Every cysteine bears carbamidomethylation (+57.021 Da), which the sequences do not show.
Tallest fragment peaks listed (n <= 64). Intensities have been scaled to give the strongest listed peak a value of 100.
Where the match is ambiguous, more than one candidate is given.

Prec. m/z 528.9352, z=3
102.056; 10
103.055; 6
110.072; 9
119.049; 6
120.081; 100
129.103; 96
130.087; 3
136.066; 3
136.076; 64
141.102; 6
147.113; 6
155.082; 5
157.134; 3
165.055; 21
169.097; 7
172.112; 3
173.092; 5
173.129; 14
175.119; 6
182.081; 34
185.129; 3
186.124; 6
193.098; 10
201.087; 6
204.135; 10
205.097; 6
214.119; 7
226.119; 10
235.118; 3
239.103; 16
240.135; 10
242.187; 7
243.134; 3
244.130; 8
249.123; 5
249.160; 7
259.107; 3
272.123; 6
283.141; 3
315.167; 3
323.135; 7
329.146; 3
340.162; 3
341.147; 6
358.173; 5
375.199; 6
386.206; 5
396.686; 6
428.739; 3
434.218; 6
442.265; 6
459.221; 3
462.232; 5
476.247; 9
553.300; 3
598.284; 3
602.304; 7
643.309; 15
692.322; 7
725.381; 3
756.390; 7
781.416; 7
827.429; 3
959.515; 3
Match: VNDKTAEALKEFGY
Confidence: confident
Not ruled out: none close
Mods: none | Monoisotopic mass: 1583.7831 Da | Precursor mass error: +0.4 ppm | Bonds covered: 8 of 13 | Precursor neutral mass: 1583.784 Da | Order not fixed by the main ion series: V1-N2, K4-A6, K10-F12
Peaks accounted for: Imm-E at 102.06 | Imm-F at 120.08 | Imm-Y at 136.08 | y1+ at 182.08 | a2+ at 186.12 | b2+ at 214.12 | y2+ at 239.10 | int. AEA at 272.12 | b6++ at 315.17 | b3+ at 329.15 | int. NDK at 358.17 | int. EALK at 442.27 | int. NDKT at 459.22 | int. KEFG at 462.23 | y5+ at 643.31 | y6+ at 756.39 | y7+ at 827.43

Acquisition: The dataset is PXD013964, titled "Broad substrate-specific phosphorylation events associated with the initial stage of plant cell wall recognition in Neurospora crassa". In terms of species, the sample is from Neurospora crassa. Sample details: strain: FGSC 2489; genotype: wild type; medium: Vogel's salts, pre-grown on 2% sucrose; treatment: cellobiose; dose: 0.5%; time: 2 minute. Proteins were subjected to digestion with trypsin. The peptides were measured on Q Exactive.